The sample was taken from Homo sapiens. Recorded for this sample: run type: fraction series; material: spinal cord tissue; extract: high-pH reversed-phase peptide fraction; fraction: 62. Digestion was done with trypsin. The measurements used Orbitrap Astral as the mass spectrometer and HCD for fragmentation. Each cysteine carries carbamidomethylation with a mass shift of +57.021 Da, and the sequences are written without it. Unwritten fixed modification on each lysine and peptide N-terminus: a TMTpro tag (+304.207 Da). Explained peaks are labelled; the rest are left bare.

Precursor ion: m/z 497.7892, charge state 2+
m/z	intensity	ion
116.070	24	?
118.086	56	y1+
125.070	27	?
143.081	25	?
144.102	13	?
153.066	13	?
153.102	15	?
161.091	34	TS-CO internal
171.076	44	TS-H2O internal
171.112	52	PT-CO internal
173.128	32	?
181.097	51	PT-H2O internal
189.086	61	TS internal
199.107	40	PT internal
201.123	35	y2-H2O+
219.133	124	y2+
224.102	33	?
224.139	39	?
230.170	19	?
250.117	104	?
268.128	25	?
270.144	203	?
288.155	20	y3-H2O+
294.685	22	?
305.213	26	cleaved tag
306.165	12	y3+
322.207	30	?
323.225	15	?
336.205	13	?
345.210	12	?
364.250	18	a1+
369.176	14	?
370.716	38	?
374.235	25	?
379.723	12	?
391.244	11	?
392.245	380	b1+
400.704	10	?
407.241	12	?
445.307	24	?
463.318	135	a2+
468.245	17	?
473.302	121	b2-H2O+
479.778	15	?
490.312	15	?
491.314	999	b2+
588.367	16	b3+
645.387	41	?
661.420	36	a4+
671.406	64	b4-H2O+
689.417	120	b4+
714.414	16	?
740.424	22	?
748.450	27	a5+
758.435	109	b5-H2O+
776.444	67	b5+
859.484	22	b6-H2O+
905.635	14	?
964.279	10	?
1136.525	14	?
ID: SVPTSTV
Estimated probability: 99%
Other possibilities: none found
PTMs: only the fixed ones
Formula: C37[13C]7H76N8[15N]2O15
Mass error: -2.9 ppm
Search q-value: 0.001
Protein: Transketolase (TKT, P29401)
Organism: Homo sapiens
Measured neutral mass: 993.564 Da
Residues whose order the peaks leave open: none